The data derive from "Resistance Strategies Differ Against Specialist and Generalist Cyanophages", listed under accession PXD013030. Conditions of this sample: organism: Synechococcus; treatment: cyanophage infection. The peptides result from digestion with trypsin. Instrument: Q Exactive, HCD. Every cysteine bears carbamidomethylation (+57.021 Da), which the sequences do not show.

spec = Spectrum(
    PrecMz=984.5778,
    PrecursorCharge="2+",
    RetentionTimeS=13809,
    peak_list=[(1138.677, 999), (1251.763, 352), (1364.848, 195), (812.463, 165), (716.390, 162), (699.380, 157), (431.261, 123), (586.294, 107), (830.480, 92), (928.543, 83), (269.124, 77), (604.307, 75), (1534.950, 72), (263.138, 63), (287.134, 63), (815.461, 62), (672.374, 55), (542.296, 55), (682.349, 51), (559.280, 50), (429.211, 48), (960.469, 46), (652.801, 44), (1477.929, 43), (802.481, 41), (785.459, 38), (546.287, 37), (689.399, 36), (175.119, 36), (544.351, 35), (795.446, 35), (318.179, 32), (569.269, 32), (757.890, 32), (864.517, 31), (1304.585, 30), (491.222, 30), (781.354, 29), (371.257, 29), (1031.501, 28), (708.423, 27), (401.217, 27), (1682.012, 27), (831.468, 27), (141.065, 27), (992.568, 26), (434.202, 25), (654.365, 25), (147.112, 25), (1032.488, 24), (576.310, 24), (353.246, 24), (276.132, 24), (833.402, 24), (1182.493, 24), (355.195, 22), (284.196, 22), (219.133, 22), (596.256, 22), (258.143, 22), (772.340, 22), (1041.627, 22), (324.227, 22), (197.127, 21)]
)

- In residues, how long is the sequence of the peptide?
  Number of residues: 19.

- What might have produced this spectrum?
  GTQFGLLLPILVGLDGVQK
P(correct): 99%

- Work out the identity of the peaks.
  1138.68 -> y11; 1251.76 -> y12; 1364.85 -> y13; 812.46 -> b8-18; 716.39 -> y7; 699.38 -> b7-18; 431.26 -> y4; 586.29 -> b6-18; 830.48 -> b8; 928.54 -> y9; 269.12 -> b3-18; 604.31 -> b6; 1534.95 -> y15; 287.13 -> b3; 815.46 -> y8; 1477.93 -> y14; 802.48 -> a8; 546.29 -> y5; 318.18 -> internal FGL; 491.22 -> b5; 1682.01 -> y16; 141.07 -> b2-18; 434.20 -> b4; 147.11 -> y1; 576.31 -> a6; 276.13 -> internal QF; 284.20 -> internal GLL; 258.14 -> y2-17; 1041.63 -> y10; 324.23 -> internal LLP

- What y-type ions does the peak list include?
  y1, y4, y5, y7, y8, y9, y10, y11, y12, y13, y14, y15 and y16.

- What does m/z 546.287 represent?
  Peak m/z 546.287 -> y5: the last 5 residues (DGVQK), charge 1+.